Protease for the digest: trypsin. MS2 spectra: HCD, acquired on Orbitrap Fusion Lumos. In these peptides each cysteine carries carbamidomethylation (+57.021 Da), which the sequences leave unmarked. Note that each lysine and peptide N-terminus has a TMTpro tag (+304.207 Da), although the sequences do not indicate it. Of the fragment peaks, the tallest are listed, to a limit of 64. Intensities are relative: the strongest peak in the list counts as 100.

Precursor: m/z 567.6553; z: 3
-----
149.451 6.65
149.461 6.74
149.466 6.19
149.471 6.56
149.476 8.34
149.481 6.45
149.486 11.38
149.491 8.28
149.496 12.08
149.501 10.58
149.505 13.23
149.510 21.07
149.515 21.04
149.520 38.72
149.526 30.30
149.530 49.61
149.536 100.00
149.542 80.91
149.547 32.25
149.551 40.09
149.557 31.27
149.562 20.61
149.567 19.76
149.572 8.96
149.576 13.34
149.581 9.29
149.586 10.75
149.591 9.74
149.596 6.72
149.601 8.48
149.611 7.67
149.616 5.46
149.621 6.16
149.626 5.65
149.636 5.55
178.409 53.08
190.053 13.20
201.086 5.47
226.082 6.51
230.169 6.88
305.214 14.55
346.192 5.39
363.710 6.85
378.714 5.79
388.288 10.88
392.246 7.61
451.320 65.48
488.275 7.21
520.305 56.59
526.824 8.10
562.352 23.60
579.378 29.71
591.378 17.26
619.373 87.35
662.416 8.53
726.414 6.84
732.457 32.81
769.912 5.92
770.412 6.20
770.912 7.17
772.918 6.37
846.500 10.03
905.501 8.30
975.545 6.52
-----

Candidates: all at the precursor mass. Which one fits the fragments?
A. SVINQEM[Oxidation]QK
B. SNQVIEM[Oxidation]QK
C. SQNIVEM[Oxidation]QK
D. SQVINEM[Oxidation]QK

SQVINEM[Oxidation]QK, listed as D.

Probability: 0.99
Matched peaks:
- tag ion, 305.214
- y3++, 363.710
- b1, 392.246
- y1, 451.320
- b2, 520.305
- y2-NH3, 562.352
- y2, 579.378
- a3, 591.378
- b3, 619.373
- y3-CH4SO, 662.416
- y3, 726.414
- b4, 732.457
- b5, 846.500
- y5-CH4SO, 905.501
- b6, 975.545